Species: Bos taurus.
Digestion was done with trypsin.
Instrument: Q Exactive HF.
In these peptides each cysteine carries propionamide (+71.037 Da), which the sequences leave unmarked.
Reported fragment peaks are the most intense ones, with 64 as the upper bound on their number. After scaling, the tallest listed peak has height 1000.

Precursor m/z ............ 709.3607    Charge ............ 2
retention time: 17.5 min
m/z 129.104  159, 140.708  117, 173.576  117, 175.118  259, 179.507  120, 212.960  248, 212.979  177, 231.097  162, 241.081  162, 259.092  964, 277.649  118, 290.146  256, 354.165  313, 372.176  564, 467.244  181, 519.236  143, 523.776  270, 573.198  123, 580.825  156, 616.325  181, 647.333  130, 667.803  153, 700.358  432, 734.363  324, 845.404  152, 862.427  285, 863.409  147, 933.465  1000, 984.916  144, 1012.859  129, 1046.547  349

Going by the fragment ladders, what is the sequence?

Precursor m/z 709.3607, charge 2+, neutral mass 1416.707 Da.

With water plus a proton (19.018) as the starting point, the y ladder from the C-terminus reads:
y(n) 519.236: +500.218 = a gap (residues unknown)
y(n) 647.333: +128.097 = K
y(n) 734.363: +87.030 = S
y(n) 862.427: +128.064 = Q
y(n) 933.465: +71.038 = A
y(n) 1046.547: +113.082 = L/I
From: last y ion; to: whole peptide (MH+); difference: 371.17 = a gap (residues unknown)

In the b series, reading runs from the N-terminus and begins at a proton (1.007):
b2 259.092: +258.085 = a mass that would fit E + E
b3 372.176: +113.084 = L/I

So far the sequence reads <258.085>LLAQSK<500.218>, with masses in place of the unread parts. Leu and Ile weigh the same, so both are written L.

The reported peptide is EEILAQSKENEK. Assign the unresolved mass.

258.085: EE, 258.085 by calculation
500.218: ENEK, 500.223 by calculation
The whole peptide comes to 1416.710 Da, against 1416.707 measured.

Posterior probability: 99%
Fragment annotation: {"519.236": "y4", "647.333": "y5", "734.363": "y6", "862.427": "y7", "933.465": "y8", "1046.547": "y9", "523.776": "y9++", "259.092": "b2", "372.176": "b3", "129.104": "y1-H2O", "845.404": "y7-NH3", "241.081": "b2-H2O", "354.165": "b3-H2O", "231.097": "a2", "700.358": "precursor-H2O++"}